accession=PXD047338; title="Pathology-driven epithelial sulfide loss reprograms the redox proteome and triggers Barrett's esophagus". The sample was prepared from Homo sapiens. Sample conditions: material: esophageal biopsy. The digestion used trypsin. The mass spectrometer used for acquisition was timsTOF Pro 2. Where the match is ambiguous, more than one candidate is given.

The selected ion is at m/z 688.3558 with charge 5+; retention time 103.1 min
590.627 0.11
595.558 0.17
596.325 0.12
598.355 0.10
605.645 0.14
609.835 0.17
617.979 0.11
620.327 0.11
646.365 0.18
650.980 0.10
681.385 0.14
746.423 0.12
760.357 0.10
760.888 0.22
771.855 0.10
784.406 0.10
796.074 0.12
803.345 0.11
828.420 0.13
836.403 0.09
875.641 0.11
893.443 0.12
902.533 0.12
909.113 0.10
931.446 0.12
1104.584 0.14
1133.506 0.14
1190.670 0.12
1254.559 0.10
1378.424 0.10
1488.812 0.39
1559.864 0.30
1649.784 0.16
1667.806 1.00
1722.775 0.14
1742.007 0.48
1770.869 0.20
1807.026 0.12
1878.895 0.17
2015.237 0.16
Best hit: KVADALTNAVAHVDDM[Oxidation]PNALSALSDLHAHK[Formyl]LR (30%)
Neutral mass: 3436.743 Da
Assignments:
b(12)++: 596.33
b(6): 598.36
b(7)-H2O: 681.39
b(15)++: 760.89
y(7): 902.53
b(18)-NH3++: 931.45
y(9): 1104.58
y(13): 1488.81
y(14): 1559.86
b(16)-H2O: 1649.78
b(16): 1667.81
b(18): 1878.90